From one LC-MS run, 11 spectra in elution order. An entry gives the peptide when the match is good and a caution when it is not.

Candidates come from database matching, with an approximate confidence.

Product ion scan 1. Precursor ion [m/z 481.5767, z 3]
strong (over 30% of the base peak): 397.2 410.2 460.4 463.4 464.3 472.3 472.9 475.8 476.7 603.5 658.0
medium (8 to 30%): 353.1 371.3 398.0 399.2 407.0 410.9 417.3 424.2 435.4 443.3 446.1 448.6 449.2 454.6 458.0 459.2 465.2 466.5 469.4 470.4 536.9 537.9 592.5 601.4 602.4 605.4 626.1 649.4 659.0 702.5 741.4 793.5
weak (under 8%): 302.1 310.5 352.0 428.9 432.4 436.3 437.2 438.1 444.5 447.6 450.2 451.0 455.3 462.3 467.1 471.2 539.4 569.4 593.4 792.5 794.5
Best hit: KLEGGQQVGM(+15.99)HSR
Conf.: 0.99
Interpreted peaks: 371.3 b7^2 or b3 | 410.2 b4-H2O | 449.2 b9^2 | 475.8 parent-H2O^3 | 536.9 y10^2 | 601.4 y11^2 | 603.5 y5 | 658.0 y12^2 | 702.5 y6 | 741.4 b7

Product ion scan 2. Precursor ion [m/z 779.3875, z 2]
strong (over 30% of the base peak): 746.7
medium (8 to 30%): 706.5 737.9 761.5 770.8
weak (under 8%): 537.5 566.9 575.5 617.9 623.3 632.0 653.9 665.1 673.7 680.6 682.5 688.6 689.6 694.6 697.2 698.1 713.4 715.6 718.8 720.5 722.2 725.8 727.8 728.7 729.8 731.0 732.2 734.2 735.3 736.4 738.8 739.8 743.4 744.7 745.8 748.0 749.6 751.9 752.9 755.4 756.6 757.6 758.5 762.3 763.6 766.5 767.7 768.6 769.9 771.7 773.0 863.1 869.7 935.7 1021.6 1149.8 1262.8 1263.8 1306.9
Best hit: unknown

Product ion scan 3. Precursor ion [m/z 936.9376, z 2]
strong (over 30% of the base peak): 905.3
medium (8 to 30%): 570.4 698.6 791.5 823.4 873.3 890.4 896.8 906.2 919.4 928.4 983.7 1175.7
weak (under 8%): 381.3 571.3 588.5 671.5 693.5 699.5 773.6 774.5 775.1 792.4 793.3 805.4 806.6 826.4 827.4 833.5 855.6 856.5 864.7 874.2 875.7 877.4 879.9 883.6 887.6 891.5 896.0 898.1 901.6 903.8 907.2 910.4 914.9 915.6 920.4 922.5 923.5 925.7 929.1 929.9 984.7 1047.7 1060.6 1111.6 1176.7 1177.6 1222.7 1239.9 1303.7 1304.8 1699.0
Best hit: NM(+15.99)HQM(+15.99)TDGLDKPGQIR
Conf.: 0.99
Interpreted peaks: 381.3 b3-H2O | 570.4 y5 | 571.3 y5 13C | 588.5 b10^2 | 698.6 y6 | 699.5 y6 13C | 806.6 y14^2 | 873.3 b7-NH3 | 874.2 b7-NH3 13C | 890.4 b7 | 891.5 b7 13C | 928.4 parent-H2O^2 | 983.7 y9 | 984.7 y9 13C | 1060.6 b9 | 1175.7 b10 | 1176.7 b10 13C | 1303.7 b11 | 1304.8 b11 13C

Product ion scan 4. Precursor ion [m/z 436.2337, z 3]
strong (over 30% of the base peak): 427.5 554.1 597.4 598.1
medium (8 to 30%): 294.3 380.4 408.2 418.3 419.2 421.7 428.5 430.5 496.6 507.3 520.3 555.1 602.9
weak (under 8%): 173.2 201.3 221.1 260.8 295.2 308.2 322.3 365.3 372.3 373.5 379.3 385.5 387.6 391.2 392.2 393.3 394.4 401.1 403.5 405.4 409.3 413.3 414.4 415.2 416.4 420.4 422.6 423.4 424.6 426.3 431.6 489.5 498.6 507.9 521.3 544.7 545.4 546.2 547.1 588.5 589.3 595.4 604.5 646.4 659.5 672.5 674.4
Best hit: ISDTEKLPEFK
Conf.: 0.85
Interpreted peaks: 201.3 b2 | 294.3 y2 | 423.4 y3 | 430.5 parent-H2O^3 | 496.6 y8^2 | 507.3 b9^2 | 520.3 y4 | 521.3 y4 13C | 554.1 y9^2 | 597.4 y10^2 | 674.4 b6

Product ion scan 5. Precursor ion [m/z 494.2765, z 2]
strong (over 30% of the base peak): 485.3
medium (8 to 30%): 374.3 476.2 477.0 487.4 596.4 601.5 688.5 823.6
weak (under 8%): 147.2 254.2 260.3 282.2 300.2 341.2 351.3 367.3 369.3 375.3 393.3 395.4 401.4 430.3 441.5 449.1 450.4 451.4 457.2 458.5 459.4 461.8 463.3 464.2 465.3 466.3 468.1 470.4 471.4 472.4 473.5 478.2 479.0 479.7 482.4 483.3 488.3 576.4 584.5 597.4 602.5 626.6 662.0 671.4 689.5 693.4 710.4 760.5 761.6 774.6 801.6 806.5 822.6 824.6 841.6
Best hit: EGLSNINLK
Conf.: 0.98
Interpreted peaks: 147.2 y1 | 260.3 y2 | 282.2 b3-H2O | 369.3 b4-H2O | 374.3 y3 | 375.3 y3 13C | 401.4 y7^2 | 483.3 b5-H2O | 485.3 parent-H2O^2 | 487.4 y4 | 596.4 b6-H2O | 601.5 y5 | 602.5 y5 13C | 688.5 y6 | 689.5 y6 13C | 710.4 b7-H2O | 823.6 b8-H2O

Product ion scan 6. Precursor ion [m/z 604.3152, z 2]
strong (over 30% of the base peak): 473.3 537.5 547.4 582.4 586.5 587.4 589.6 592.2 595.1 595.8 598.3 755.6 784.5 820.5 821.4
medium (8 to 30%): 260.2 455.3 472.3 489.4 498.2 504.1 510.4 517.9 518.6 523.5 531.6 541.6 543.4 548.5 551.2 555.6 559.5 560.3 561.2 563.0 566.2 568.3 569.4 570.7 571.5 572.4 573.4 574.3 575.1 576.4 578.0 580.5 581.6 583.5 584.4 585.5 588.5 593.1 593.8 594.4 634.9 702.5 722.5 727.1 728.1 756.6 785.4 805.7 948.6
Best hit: LGSEVLM(+15.99)SDLK
Conf.: 0.90
Interpreted peaks: 260.2 y2 | 595.1 parent-H2O^2 | 722.5 y6 | 948.6 b9

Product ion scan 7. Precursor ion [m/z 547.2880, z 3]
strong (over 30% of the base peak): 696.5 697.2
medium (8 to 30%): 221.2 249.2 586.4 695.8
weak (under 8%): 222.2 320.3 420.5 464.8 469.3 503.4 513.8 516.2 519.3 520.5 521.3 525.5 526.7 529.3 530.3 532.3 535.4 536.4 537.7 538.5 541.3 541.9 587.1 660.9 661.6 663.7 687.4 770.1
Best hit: unassigned

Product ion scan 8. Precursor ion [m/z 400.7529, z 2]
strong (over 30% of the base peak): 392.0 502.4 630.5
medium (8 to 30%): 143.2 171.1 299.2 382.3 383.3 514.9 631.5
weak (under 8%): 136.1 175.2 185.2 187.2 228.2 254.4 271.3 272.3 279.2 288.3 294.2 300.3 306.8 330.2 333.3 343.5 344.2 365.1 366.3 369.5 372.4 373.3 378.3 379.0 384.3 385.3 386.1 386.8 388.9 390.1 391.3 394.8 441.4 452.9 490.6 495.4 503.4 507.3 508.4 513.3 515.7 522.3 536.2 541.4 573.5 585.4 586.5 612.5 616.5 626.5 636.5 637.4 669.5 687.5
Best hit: GLGATLLR
Conf.: 0.85
Interpreted peaks: 143.2 a2 | 171.1 b2 | 175.2 y1 | 228.2 b3 | 288.3 y2 | 299.2 b4 | 382.3 b5-H2O | 392.0 parent-H2O^2 | 495.4 b6-H2O | 502.4 y4 | 503.4 y4 13C | 513.3 b6 | 573.5 y5 | 612.5 y6-H2O | 626.5 b7 | 630.5 y6 | 631.5 y6 13C

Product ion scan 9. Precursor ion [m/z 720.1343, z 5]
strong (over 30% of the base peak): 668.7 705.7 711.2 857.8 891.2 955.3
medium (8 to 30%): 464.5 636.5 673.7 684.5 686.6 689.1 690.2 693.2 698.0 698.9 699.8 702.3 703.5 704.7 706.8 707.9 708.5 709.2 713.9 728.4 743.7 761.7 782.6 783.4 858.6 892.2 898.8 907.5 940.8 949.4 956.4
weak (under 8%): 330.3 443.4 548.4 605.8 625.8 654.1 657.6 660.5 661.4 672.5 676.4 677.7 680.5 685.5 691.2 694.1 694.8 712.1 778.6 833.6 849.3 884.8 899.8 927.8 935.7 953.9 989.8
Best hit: no reliable match

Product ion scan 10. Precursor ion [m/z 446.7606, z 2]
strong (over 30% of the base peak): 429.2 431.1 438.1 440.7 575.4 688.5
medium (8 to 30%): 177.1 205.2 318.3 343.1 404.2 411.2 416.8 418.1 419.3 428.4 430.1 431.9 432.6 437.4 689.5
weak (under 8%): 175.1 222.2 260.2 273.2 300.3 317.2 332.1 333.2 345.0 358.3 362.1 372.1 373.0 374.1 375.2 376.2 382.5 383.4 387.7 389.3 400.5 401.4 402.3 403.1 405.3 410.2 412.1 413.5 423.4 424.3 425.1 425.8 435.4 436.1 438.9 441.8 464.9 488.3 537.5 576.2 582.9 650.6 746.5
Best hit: GFLSDLLK
Conf.: 0.95
Interpreted peaks: 177.1 a2 | 205.2 b2 | 260.2 y2 | 300.3 b3-H2O | 318.3 b3 | 438.1 parent-H2O^2 | 575.4 y5 | 576.2 y5 13C | 688.5 y6 | 689.5 y6 13C | 746.5 b7

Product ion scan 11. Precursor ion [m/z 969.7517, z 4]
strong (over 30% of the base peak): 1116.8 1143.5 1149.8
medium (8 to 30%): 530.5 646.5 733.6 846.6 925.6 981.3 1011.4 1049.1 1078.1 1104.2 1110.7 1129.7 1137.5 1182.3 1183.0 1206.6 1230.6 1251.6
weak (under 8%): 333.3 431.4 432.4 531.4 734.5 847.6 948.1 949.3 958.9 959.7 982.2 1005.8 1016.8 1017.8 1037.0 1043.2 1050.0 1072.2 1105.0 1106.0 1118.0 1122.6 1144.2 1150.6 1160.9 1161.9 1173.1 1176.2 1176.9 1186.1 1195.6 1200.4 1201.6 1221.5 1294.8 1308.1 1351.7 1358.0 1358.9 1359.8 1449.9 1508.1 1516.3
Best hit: FLAVVPSLTDSSESVSGQRPNTSVEQGSGLLSTLVGEK
Conf.: 0.99
Interpreted peaks: 333.3 y3 | 431.4 b4 | 530.5 b5 | 531.4 b5 13C | 646.5 y6 | 733.6 y7 | 734.5 y7 13C | 846.6 y8 | 847.6 y8 13C | 958.9 y19^2 | 959.7 y9 | 981.3 b19^2 | 1016.8 y10 | 1037.0 y20^2 | 1137.5 b22^2 | 1143.5 y34-H2O^3 | 1160.9 y12 | 1161.9 y12 13C | 1173.1 y23^2 | 1230.6 b24^2 | 1294.8 b25^2

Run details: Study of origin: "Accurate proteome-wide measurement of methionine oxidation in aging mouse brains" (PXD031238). Origin (species): Mus musculus. Recorded for this sample: strain: C57BL/6; material: brain cortex. The protease here was trypsin. Instrument: Orbitrap Fusion Lumos (fragmentation by CID). Fragment tolerance: 0.5 m/z.